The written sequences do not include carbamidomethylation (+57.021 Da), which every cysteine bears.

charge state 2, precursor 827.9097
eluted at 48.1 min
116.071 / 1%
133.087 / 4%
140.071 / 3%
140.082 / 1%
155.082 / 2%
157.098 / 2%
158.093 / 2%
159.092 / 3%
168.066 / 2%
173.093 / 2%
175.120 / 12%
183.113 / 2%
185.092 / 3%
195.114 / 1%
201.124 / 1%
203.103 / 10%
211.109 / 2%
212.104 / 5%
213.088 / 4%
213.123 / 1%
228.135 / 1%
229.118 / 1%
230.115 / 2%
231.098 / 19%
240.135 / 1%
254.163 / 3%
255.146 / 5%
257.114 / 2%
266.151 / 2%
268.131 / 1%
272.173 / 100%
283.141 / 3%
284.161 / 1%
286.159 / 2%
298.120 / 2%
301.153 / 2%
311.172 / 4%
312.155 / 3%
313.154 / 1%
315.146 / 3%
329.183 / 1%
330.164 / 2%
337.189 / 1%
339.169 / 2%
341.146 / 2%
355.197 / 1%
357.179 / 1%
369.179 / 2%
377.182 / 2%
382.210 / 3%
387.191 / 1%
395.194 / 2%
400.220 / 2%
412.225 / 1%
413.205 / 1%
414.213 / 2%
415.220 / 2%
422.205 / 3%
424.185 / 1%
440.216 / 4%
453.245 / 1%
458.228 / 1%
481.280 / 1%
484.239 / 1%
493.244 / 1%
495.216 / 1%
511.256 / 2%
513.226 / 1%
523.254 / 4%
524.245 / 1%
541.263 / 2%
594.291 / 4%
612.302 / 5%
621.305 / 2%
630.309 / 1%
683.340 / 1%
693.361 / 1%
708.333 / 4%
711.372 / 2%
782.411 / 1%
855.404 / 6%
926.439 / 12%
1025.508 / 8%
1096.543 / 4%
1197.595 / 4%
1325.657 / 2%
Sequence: TEVGATAVAFSSFDPR
ID confidence: 0.99
Chemical formula: C73H111N19O25 | Calculated monoisotopic mass: 1653.7999 Da | Bond coverage: 12 of 15 | Protein: Cytoplasmic dynein 2 intermediate chain 2 (DYNC2I2, Q96EX3) | Protein positions: 333-348 | Organism: Homo sapiens | Neutral mass: 1653.805 Da | Order not shown by the fragments: T1-E2, S12-D14
Fragment matches: 155.082: internal AT-H2O, 157.098: internal VG, 158.093: y1-NH3, 173.093: internal AT, 175.120: y1, 201.124: internal EV-CO, 203.103: a2, 211.109: internal EV-H2O, 212.104: internal GAT-H2O, 213.088: b2-H2O, 228.135: internal VGA, 229.118: internal EV, 230.115: internal GAT, 231.098: b2, 254.163: y2-H2O, 255.146: y2-NH3, 272.173: y2, 301.153: internal GATA, 312.155: b3-H2O, 329.183: internal VGAT, 330.164: b3, 357.179: internal EVGA, 369.179: b4-H2O, 387.191: b4, 440.216: b5-H2O, 458.228: b5, 541.263: b6-H2O, 612.302: b7-H2O, 621.305: y5, 630.309: b7, 708.333: y6, 711.372: b8-H2O, 782.411: b9-H2O, 855.404: y7, 926.439: y8, 1025.508: y9, 1096.543: y10, 1197.595: y11, 1325.657: y13

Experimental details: This one is from Homo sapiens. Fragmentation was carried out by HCD.